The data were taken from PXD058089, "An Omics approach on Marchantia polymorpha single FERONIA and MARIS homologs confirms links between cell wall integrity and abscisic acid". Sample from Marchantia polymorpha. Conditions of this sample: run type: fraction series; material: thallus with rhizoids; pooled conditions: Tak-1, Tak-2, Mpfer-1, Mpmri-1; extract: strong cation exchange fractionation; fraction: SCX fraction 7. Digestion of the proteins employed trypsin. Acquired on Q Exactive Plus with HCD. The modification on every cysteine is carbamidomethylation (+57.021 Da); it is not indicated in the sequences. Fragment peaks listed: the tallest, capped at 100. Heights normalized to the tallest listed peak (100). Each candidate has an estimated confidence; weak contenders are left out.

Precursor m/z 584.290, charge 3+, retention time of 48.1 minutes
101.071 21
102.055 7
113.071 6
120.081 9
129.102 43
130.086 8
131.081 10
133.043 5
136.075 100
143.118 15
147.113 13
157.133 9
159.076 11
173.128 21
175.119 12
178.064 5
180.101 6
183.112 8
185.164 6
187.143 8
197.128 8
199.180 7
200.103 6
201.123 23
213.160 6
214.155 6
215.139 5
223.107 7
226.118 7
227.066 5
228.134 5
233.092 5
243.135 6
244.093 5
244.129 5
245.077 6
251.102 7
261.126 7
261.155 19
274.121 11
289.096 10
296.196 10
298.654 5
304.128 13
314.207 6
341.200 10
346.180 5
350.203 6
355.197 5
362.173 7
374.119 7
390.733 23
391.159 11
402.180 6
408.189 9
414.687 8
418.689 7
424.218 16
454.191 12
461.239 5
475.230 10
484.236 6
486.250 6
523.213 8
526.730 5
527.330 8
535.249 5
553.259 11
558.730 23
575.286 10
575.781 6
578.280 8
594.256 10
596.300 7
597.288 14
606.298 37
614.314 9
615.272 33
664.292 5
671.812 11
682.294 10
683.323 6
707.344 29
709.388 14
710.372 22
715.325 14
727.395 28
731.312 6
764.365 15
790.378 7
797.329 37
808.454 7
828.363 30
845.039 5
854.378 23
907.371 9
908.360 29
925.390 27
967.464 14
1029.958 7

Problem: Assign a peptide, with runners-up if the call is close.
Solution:
  QLKEDLVQDEEYNK	very strong

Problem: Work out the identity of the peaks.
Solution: 147.113 y1, 261.155 y2, 131.081 y2²⁺, 424.218 y3, 553.259 y4, 797.329 y6, 925.390 y7, 614.314 b5, 727.395 b6, 129.102 y1-H2O, 130.086 y1-NH3, 244.129 y2-NH3, 535.249 y4-H2O, 664.292 y5-H2O, 907.371 y7-H2O, 908.360 y7-NH3, 454.191 y7-H2O²⁺, 596.300 b5-H2O, 597.288 b5-NH3, 298.654 b5-H2O²⁺, 709.388 b6-H2O, 710.372 b6-NH3, 355.197 b6-H2O²⁺, 808.454 b7-H2O, 101.071 a1, 214.155 a2, 578.280 p-H2O³⁺, 374.119 int DEE, 102.055 imm(E), 136.075 imm(Y)

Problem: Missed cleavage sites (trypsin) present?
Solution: Yes: after K3 (1 in all).